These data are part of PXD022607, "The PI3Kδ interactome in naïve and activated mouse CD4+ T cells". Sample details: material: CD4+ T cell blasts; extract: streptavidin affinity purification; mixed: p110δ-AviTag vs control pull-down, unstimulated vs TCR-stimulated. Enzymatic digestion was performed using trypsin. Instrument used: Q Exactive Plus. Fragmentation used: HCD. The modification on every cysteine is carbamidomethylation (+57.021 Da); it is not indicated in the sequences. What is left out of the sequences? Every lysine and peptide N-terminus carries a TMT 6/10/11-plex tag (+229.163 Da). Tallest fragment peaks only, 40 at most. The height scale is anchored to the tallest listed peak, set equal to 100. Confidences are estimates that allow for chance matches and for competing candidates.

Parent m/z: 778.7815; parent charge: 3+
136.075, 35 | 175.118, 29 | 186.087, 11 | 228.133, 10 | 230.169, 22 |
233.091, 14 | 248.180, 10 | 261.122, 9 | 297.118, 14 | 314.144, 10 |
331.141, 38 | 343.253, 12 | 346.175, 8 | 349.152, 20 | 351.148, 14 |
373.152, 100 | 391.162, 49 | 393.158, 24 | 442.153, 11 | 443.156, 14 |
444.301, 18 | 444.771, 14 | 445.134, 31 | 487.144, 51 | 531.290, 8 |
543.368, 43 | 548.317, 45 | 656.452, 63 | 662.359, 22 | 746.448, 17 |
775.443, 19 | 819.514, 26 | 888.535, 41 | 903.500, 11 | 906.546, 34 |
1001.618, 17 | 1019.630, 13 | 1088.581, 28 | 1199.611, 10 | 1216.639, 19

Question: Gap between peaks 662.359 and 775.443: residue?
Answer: The spacing comes out at 113.084. That corresponds to leucine or isoleucine (L/I), residue mass 113.084.

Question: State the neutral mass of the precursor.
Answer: 2333.323 Da, where the mass equals 3 times (m/z − 1.00728).

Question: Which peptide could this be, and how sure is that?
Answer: ITVLYSLVQGQQLNPYLR [99%]

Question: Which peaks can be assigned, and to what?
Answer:
  175.118 y1
  548.317 y4
  662.359 y5
  775.443 y6
  903.500 y7
  1088.581 y9
  1216.639 y10
  343.253 b1
  444.301 b2
  543.368 b3
  656.452 b4
  819.514 b5
  906.546 b6
  1019.630 b7
  531.290 y4-17
  1199.611 y10-17
  888.535 b6-18
  1001.618 b7-18
  186.087 internal QG
  228.133 internal VQ
  261.122 internal PY
  314.144 internal QGQ
  136.075 imm. Y
  230.169 whole tag

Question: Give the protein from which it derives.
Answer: Ubiquitin-protein ligase E3A (Ube3a, O08759), residues 502 to 519.